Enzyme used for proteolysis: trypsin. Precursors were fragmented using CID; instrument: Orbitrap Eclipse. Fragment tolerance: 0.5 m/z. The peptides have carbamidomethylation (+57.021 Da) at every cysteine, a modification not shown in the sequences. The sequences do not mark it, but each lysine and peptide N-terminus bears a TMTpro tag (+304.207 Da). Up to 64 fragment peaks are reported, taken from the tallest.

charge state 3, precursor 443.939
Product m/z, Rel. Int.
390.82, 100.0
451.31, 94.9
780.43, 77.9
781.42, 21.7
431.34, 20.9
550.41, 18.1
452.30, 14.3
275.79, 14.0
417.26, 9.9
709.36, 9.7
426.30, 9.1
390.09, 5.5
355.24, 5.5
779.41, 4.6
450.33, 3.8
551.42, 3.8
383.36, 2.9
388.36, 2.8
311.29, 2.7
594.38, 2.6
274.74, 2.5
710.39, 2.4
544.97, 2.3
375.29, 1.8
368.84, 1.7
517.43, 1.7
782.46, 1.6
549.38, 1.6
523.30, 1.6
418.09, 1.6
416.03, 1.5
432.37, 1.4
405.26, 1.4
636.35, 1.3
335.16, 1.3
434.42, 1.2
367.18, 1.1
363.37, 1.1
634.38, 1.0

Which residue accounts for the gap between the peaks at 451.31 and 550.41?
Measured gap 99.10 versus residue mass 99.07: a match to valine (V).

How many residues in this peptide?
The peptide is 7 residues long.

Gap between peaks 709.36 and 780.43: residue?
A difference of 71.07 is observed; it matches alanine (A), residue mass 71.04.

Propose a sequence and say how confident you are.
FAADAVK - secure

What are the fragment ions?
275.79 -> y2²⁺; 311.29 -> y3²⁺; 355.24 -> b4²⁺; 390.82 -> b5²⁺; 451.31 -> y1; 550.41 -> y2; 551.42 -> y2 13C; 594.38 -> b3; 709.36 -> b4; 710.39 -> b4 13C; 780.43 -> b5; 781.42 -> b5 13C

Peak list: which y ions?
y1, y2 and y3.

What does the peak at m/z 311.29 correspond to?
m/z 311.29 is due to y3²⁺, that is, the last 3 residues (AVK), charge 2+.

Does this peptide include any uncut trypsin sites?
Missed cleavages: none.

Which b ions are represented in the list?
b3, b4 and b5.